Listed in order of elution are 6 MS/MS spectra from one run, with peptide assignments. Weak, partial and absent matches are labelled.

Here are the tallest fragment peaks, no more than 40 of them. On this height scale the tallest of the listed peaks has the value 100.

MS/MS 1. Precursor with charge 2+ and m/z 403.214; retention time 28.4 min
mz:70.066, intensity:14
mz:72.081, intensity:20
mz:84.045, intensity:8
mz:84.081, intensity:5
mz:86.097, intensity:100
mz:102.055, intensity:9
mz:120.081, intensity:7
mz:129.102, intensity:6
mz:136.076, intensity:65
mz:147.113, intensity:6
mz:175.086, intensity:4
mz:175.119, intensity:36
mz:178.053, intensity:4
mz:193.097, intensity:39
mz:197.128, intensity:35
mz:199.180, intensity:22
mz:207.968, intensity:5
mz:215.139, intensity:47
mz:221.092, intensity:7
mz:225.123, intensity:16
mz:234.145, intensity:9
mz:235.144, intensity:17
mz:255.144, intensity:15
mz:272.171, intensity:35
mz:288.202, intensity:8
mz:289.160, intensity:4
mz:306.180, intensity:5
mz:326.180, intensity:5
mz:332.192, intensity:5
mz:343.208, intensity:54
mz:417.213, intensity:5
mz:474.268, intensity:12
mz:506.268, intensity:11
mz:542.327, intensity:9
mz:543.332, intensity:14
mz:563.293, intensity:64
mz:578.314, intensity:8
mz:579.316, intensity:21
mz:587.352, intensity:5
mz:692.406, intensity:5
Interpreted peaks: 86.10 L/I immonium, 136.08 Y immonium, 563.29 y5, 343.21 y3, 215.14 a2, 193.10 int. GY-CO, 175.12 y1, 272.17 y2, 225.12 b2-H2O, 255.14 y2-NH3, 70.07 P immonium, 506.27 y4, 102.06 a1, 84.05 E-H2O immonium, 221.09 int. GY, 326.18 y3-NH3
Candidate: ELGYAPR (confident, 99%)
Modifications: none
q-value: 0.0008
Organism: Amycolatopsis mediterranei
Order taken from the database: E1-L2

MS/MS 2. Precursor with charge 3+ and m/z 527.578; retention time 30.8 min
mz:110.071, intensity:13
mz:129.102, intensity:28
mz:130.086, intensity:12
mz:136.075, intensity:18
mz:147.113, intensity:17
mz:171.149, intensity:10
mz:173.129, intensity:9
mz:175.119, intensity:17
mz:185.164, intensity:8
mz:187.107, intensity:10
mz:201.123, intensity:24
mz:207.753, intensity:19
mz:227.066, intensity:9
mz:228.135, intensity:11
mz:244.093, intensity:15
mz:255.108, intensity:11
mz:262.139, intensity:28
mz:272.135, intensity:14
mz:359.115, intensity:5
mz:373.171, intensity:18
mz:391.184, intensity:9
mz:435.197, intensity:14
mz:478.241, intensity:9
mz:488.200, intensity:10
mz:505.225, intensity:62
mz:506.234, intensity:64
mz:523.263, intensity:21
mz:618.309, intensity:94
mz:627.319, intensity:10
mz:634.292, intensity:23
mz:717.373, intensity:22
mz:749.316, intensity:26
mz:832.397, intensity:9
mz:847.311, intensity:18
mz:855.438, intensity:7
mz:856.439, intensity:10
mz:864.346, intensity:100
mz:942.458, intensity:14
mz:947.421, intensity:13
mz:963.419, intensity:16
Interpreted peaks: 864.35 b7, 618.31 y5, 506.23 b4, 505.23 y4, 129.10 y1-H2O, 262.14 y2, 749.32 b6, 634.29 b5, 717.37 y6, 847.31 b7-NH3, 136.08 Y immonium, 373.17 y3-H2O, 147.11 y1, 963.42 b8, 244.09 int. QD, 272.14 b2, 435.20 b3, 947.42 y8, 130.09 y1-NH3, 255.11 b2-NH3, 228.14 int. LN, 488.20 y4-NH3, 832.40 y7, 478.24 a4, 391.18 y3
Candidate: DRYAQDDVLNEDK (confident, 99%)
Modifications: none
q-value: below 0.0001
Organism: Amycolatopsis mediterranei
Order taken from the database: D1-R2

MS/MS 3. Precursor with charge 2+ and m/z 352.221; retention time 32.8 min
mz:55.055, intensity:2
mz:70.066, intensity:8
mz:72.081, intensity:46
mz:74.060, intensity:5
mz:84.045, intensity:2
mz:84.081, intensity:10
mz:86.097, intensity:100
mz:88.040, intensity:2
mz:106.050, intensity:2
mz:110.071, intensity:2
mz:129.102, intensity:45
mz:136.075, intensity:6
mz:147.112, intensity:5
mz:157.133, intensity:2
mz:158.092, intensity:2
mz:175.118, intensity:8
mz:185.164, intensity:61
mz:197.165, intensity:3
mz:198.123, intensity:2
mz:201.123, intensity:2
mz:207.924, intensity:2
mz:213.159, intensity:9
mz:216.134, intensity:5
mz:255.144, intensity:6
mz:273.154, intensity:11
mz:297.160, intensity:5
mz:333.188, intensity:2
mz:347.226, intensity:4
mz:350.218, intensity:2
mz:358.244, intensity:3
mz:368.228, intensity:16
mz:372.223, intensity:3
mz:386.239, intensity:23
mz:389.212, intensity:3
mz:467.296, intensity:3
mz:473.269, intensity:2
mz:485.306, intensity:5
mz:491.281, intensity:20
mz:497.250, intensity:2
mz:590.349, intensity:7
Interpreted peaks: 86.10 L/I immonium, 185.16 a2, 72.08 V immonium, 386.24 int. GSKL, 491.28 y5, 273.15 int. GSK, 84.08 K-NH3 immonium, 213.16 b2, 590.35 y6, 255.14 int. GSK-H2O, 485.31 b5, 216.13 int. SK, 347.23 y3, 467.30 b5-H2O, 372.22 int. VGSK, 473.27 y5-H2O, 88.04 y1-H2O, 198.12 int. SK-H2O, 201.12 y2-H2O, 106.05 y1
Candidate: LVGSKLS (confident, 98%)
Modifications: none
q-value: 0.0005
Organism: Amycolatopsis mediterranei
Order taken from the database: G3-S4

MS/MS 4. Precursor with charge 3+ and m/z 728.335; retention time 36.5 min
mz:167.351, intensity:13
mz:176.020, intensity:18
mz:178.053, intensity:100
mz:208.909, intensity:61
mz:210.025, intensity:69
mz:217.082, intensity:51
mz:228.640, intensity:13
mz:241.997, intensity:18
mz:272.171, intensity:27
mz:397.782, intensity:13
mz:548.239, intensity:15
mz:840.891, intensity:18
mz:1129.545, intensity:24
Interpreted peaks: 217.08 b2, 272.17 y2, 840.89 y14++, 548.24 y4
Candidate: TDASQEQTDVDAFKVM(+15.99)EPR (possible, 60%)

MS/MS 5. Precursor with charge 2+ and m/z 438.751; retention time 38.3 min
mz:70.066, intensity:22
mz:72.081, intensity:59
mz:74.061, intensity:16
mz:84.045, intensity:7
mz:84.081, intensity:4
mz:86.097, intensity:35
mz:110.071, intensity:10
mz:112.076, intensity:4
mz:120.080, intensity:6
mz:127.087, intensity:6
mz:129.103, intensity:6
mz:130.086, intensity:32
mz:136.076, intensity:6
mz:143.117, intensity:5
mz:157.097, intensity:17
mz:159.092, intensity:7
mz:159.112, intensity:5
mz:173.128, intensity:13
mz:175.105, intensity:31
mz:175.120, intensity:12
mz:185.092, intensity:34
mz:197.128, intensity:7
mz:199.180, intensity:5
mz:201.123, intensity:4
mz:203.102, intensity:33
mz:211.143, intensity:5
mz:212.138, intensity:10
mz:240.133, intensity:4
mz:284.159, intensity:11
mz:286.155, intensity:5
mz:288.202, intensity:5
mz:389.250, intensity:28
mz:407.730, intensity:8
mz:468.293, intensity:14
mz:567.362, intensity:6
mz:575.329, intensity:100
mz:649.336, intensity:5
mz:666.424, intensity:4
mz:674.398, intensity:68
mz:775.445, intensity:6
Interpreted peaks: 575.33 y4, 674.40 y5, 72.08 V immonium, 86.10 L/I immonium, 185.09 b2-H2O, 203.10 b2, 175.11 a2, 389.25 y3, 74.06 a1, 173.13 int. TV-CO, 175.12 y1, 284.16 b3-H2O, 159.09 W immonium, 775.45 y6, 286.16 int. VW, 288.20 y2, 201.12 int. TV
Candidate: TTVWTLR (confident, 99%)
Modifications: none
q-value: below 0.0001
Organism: Amycolatopsis mediterranei
Order taken from the database: none

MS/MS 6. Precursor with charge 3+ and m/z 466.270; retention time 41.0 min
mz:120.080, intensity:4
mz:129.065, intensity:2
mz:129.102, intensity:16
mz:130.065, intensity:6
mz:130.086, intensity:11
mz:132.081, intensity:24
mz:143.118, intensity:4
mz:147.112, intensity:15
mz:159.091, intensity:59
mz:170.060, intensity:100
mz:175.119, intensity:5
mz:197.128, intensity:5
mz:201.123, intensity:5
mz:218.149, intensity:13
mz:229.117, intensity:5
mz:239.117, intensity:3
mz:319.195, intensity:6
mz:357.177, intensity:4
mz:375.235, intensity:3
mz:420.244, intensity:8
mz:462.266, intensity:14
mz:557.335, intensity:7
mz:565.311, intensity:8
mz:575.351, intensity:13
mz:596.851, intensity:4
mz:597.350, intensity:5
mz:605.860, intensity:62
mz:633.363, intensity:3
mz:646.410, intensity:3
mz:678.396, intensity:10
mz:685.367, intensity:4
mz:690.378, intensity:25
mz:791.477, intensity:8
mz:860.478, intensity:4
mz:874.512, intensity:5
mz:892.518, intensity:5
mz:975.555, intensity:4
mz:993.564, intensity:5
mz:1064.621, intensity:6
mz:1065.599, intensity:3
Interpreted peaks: 605.86 y11++, 159.09 W immonium, 129.10 y1-H2O, 147.11 y1, 218.15 y2, 130.09 y1-NH3, 678.40 int. PVRPDL, 420.24 y4, 565.31 int. PVRPD, 557.34 y10++, 319.20 y3, 201.12 y2-NH3, 197.13 int. PV, 597.35 y11-NH3++, 229.12 int. DL, 596.85 y11-H2O++, 646.41 y6
Candidate: WPVRPDLITTAK (confident, 99%)
Modifications: none
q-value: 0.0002
Organism: Amycolatopsis mediterranei
Order taken from the database: V3-D6

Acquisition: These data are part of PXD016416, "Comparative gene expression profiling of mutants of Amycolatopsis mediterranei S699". Material from Amycolatopsis mediterranei S699 was analysed. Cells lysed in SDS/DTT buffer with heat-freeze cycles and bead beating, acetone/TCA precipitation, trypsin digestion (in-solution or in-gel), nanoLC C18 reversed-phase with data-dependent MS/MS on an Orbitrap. Experimental condition: material: cells. Proteolysis was carried out with trypsin. Run on Q Exactive.